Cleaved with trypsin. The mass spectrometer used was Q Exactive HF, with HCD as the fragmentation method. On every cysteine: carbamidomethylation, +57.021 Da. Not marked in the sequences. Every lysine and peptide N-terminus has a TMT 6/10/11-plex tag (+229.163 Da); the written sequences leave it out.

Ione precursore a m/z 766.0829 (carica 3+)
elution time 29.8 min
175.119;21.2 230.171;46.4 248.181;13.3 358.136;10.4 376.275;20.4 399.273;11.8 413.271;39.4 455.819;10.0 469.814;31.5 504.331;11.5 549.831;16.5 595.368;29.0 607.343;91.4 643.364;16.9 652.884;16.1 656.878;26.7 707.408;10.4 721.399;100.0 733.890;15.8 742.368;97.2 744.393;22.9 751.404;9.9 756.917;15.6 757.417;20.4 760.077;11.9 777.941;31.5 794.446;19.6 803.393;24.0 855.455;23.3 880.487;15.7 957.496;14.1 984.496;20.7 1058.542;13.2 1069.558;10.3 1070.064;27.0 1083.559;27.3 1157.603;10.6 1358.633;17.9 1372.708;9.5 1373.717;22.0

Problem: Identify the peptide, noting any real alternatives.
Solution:
1) KTHLCDVEIPGQGPMR (99%)

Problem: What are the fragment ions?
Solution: [(175.119, "y1"), (230.171, "cleaved tag"), (413.271, "b3 2+"), (469.814, "b4 2+"), (549.831, "b5 2+"), (607.343, "b6 2+"), (656.878, "b7 2+"), (721.399, "b8 2+"), (742.368, "y7"), (760.077, "precursor-H2O 3+"), (777.941, "b9 2+"), (855.455, "y8"), (984.496, "y9"), (1083.559, "y10"), (1358.633, "y12")]